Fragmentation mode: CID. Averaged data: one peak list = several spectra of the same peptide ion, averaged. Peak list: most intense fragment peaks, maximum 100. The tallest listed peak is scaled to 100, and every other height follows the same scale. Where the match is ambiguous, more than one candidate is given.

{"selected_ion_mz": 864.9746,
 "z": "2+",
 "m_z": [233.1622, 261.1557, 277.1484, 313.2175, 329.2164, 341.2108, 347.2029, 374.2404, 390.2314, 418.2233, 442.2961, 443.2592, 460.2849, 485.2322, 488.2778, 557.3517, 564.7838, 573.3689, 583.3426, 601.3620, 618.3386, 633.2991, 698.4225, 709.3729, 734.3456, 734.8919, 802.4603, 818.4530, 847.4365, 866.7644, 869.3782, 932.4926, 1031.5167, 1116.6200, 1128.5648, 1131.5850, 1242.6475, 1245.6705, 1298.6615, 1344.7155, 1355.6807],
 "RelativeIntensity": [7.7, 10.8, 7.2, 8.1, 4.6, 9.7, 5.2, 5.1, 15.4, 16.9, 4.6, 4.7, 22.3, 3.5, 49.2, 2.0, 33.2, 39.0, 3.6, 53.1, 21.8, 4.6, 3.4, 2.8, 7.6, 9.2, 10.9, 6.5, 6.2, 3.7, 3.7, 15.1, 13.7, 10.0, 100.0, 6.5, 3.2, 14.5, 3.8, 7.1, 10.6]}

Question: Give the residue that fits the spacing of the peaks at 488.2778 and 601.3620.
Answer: The gap equals 113.0842 and corresponds to leucine or isoleucine (L/I), which has a residue mass of 113.0841.

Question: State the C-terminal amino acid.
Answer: Lysine, symbol K.

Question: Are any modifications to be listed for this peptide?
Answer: No reportable modification.

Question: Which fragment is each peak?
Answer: 633.2991 (y5), 734.3456 (y6), 847.4365 (y7), 1031.5167 (y9), 1128.5648 (y10), 564.7838 (y10²⁺), 1298.6615 (y12), 1355.6807 (y13), 734.8919 (y14²⁺), 261.1557 (b2), 374.2404 (b3), 488.2778 (b5), 601.3620 (b6), 698.4225 (b7), 583.3426 (b6-H2O), 233.1622 (a2), 460.2849 (a5), 573.3689 (a6), 341.2108 (int IGGL)

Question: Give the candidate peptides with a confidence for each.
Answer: IFIGGLPPSLTEDELK
Confidence: 0.99

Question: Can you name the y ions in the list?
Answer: y5, y6, y7, y9, y10, y12, y13 and y14.

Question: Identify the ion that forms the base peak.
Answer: m/z 1128.5648 is labelled y10, which refers to the last 10 residues (PPSLTEDELK), charge 1+.

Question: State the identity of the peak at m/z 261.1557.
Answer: Peak m/z 261.1557 -> b2: the first 2 residues (IF), charge 1+.

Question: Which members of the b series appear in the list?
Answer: b2, b3, b5, b6 and b7.